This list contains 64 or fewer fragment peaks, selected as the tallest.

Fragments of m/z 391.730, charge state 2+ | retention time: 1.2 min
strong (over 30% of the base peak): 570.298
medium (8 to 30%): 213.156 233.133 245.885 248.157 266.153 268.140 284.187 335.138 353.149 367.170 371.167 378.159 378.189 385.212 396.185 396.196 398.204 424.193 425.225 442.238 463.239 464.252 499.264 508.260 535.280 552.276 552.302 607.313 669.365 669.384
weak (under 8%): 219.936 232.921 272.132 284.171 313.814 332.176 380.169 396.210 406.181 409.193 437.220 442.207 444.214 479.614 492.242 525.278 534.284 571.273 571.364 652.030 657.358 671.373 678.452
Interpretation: LVAGGTHK [0.99]
Mods: none
Molecular formula: C34H59N11O10
Theoretical neutral mass: 781.4446 Da
Backbone bonds with an ion: 6 of 7
Species: Caulobacter vibrioides
Observed mass: 781.445 Da
Residues the ladder does not order: H7-K8
Fragment ions: 284.17 is y2; 385.21 is y3; 442.24 is y4; 499.26 is y5; 570.30 is y6; 669.37 is y7; 213.16 is b2

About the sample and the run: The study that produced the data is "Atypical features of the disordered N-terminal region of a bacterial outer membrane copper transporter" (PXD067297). Sample organism: Caulobacter vibrioides NA1000. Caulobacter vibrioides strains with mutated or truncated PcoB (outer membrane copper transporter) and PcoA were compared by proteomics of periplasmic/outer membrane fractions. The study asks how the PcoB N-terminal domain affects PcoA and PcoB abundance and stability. Sample details: strain: NA1000; medium: PYE. Protein digestion was performed with trypsin. The peptides were measured on timsTOF Pro.